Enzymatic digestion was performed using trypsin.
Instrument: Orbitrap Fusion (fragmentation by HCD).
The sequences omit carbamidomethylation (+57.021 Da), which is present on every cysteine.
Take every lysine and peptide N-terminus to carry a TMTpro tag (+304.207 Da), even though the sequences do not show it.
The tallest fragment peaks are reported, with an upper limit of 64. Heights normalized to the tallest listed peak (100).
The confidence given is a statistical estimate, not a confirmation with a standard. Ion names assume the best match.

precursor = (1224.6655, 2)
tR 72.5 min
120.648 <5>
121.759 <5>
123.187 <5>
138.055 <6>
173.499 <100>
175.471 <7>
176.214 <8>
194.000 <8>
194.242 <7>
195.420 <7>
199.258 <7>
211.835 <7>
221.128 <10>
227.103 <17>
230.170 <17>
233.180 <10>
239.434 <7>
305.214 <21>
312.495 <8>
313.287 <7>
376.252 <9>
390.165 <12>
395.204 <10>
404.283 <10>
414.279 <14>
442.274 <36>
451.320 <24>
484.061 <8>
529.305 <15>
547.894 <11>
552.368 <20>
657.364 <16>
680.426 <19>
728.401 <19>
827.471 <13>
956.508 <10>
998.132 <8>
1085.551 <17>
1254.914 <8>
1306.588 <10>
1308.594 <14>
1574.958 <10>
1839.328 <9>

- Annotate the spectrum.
  451.320  y1 +K
552.368  y2 +T
680.426  y3 +Q
442.274  b1 +H
529.305  b2 +S
657.364  b3 +Q
728.401  b4 +A
827.471  b5 +V
956.508  b6 +E
1085.551  b7 +E
414.279  a1
305.214  tag ion

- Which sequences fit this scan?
  HSQAVEELAEQLEQTK
Chance of being right: 99%
Runners-up: none in contention

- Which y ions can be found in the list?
  y1, y2 and y3.

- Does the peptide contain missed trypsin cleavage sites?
  The peptide contains none.

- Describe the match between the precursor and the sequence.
  By calculation the m/z is 1224.6649, which means an error of +0.5 ppm.